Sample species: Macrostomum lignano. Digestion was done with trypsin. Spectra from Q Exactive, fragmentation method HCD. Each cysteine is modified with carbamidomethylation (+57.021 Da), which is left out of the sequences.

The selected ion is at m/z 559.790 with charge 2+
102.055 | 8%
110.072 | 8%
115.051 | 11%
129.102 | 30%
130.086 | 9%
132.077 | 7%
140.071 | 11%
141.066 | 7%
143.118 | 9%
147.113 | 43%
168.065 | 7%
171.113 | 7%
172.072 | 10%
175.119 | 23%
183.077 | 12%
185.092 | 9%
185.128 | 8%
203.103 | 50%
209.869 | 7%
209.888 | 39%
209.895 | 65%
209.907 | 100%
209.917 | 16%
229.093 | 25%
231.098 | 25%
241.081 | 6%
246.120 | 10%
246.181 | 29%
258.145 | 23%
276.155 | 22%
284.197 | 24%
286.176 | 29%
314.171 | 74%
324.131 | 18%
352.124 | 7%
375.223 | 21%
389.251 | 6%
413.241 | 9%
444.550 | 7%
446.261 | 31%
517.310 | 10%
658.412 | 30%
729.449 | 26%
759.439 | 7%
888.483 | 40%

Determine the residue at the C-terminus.
Arginine, written R.

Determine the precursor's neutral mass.
1117.565 Da, i.e. (m/z − 1.00728) × 2.

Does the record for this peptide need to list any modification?
No, none to report.

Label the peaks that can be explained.
175.119 = y1+ | 389.251 = y3+ | 517.310 = y4+ | 759.439 = y6+ | 888.483 = y7+ | 231.098 = b2+ | 203.103 = a2+ | 102.055 = Imm-E

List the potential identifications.
TEEEIQTLR
ID confidence: 90%
Further peaks fit a co-eluting peptide: GGNCAVLAVEK, 2+, precursor 559.29. Ions: 115.051 = b2+ | 147.113 = y1+ | 229.093 = b3+ | 276.155 = y2+ | 375.223 = y3+ | 446.261 = y4+ | 658.412 = y6+ | 729.449 = y7+